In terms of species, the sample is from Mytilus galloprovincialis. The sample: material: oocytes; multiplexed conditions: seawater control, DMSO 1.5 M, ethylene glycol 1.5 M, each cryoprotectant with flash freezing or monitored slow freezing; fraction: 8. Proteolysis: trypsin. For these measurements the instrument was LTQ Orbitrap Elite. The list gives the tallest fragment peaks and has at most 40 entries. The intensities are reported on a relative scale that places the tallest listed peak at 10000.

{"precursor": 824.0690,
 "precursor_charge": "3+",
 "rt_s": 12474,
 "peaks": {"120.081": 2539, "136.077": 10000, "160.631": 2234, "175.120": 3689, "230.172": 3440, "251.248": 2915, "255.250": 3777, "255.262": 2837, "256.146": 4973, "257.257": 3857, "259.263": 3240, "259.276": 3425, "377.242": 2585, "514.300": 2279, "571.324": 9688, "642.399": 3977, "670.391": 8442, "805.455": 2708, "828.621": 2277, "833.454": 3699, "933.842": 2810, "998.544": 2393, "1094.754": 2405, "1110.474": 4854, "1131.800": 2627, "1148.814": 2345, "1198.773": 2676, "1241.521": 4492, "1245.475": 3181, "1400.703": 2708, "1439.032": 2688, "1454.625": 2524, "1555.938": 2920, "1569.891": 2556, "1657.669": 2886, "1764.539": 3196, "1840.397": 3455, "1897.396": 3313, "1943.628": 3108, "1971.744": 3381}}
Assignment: [TMT6plex]-FHGVYLPWMAYMEMFYR [high]
Chemical formula: C117[13C]4H165N24[15N]O25S3; Error: +7.1 ppm; Share of listed intensity explained: 44%; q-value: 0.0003; Source protein: Vitellogenin (MGAL_10B083961, A0A8B6F3S5); Taxon: Mytilus galloprovincialis; Measured neutral mass: 2469.185 Da
Identified fragments: 175.120 is y1; 1110.474 is y8; 1241.521 is y9; 377.242 is b1; 514.300 is b2; 571.324 is b3; 670.391 is b4; 833.454 is b5; 642.399 is a4; 805.455 is a5; 120.081 is imm. F; 136.077 is imm. Y; 230.172 is tag ion